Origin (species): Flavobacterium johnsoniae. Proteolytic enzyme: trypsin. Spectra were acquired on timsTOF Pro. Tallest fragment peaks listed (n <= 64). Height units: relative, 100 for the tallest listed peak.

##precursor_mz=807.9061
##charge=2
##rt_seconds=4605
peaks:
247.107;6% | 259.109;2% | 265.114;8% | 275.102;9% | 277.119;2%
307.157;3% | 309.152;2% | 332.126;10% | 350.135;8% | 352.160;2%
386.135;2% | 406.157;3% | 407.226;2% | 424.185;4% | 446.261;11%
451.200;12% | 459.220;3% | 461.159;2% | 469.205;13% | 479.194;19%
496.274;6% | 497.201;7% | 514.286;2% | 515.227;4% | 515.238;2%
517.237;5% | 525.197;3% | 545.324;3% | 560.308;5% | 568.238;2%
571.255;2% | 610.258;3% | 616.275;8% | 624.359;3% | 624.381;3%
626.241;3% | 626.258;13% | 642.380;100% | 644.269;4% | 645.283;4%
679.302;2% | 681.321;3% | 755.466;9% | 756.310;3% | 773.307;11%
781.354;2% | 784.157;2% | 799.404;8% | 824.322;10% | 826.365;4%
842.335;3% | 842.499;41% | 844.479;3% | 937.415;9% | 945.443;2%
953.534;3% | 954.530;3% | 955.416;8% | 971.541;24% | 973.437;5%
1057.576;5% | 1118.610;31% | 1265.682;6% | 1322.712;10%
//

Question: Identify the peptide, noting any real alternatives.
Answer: EYGFFESIPVGLEK (0.99)

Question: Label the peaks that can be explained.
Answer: 446.261 is y4; 545.324 is y5; 642.380 is y6; 755.466 is y7; 842.499 is y8; 971.541 is y9; 1118.610 is y10; 1265.682 is y11; 1322.712 is y12; 350.135 is b3; 497.201 is b4; 644.269 is b5; 773.307 is b6; 973.437 is b8; 624.381 is y6-H2O; 953.534 is y9-H2O; 954.530 is y9-NH3; 275.102 is b2-H2O; 332.126 is b3-H2O; 479.194 is b4-H2O; 626.258 is b5-H2O; 842.335 is b7-H2O; 955.416 is b8-H2O; 265.114 is a2; 469.205 is a4; 616.275 is a5; 799.404 is precursor-NH3++; 259.109 is FE-H2O internal; 277.119 is FE internal; 424.185 is FFE internal; 496.274 is PVGLE internal; 515.227 is YGFF internal

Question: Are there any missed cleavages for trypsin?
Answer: No, none.

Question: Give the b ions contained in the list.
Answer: b3, b4, b5, b6 and b8.